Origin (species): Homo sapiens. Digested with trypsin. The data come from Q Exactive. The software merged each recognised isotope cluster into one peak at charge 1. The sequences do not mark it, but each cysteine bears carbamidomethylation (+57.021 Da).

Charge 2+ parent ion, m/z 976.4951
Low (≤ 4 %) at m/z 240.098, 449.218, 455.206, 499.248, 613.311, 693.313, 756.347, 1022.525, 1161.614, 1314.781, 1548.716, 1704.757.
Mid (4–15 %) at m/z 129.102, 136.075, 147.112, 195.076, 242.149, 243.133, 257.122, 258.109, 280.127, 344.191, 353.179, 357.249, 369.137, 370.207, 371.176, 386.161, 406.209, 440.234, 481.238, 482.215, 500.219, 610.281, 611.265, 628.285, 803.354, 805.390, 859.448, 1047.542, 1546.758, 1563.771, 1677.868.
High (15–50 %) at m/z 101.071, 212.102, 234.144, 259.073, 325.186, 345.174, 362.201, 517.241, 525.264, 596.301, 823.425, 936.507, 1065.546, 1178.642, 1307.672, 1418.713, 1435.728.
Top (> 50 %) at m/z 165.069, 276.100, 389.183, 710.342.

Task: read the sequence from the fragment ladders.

The precursor ion (m/z 976.4951, charge 2+) has a neutral mass of 1950.976 Da.

Stepping through the y ions from the C-terminus, beginning from water plus a proton (19.018):
y1 147.112: +128.094 = K
y2 234.144: +87.032 = S
y3 362.201: +128.057 = Q
y4 525.264: +163.063 = Y
y5 596.301: +71.037 = A
y6 710.342: +114.041 = N
y7 823.425: +113.083 = L/I
y8 936.507: +113.082 = L/I
y9 1065.546: +129.039 = E
y10 1178.642: +113.096 = L/I
y11 1307.672: +129.030 = E
y12 1435.728: +128.056 = Q
Delta (MH+ - last y): 516.25 = residues left unassigned

Take a proton (1.007) as the start and read the b series from the N-terminus:
b2 276.100: +275.093 = perhaps M(+15.99) + Q (order unknown)
b3 389.183: +113.083 = L/I
b4 517.241: +128.058 = Q

The steps fix (275.093 Da)LQQELELLNAYQSK, where a mass stands for residues that they leave open. Read L as L or I.

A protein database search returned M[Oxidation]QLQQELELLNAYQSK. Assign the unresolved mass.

275.093 = M[Oxidation]Q (calculated 275.094)
Its calculated mass is 1950.972 Da, and the precursor gives 1950.976.

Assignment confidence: 99%
Marked peaks: 101.071 -> imm. Q, 129.102 -> y1-H2O, 136.075 -> imm. Y, 147.112 -> y1, 212.102 -> b2-CH4SO, 234.144 -> y2, 240.098 -> QE-H2O internal, 242.149 -> QL internal, 243.133 -> EL internal, 257.122 -> QQ internal, 258.109 -> QE internal, 259.073 -> b2-NH3, 276.100 -> b2, 325.186 -> b3-CH4SO, 344.191 -> y3-H2O, 345.174 -> y3-NH3, 362.201 -> y3, 370.207 -> QLQ internal, 371.176 -> b3-H2O, 386.161 -> QQE internal, 389.183 -> b3, 499.248 -> LQQE internal, 500.219 -> b4-NH3, 517.241 -> b4, 525.264 -> y4, 596.301 -> y5, 693.313 -> y6-NH3, 710.342 -> y6, 823.425 -> y7, 936.507 -> y8, 1047.542 -> y9-H2O, 1065.546 -> y9, 1161.614 -> y10-NH3, 1178.642 -> y10, 1307.672 -> y11, 1418.713 -> y12-NH3, 1435.728 -> y12, 1546.758 -> y13-NH3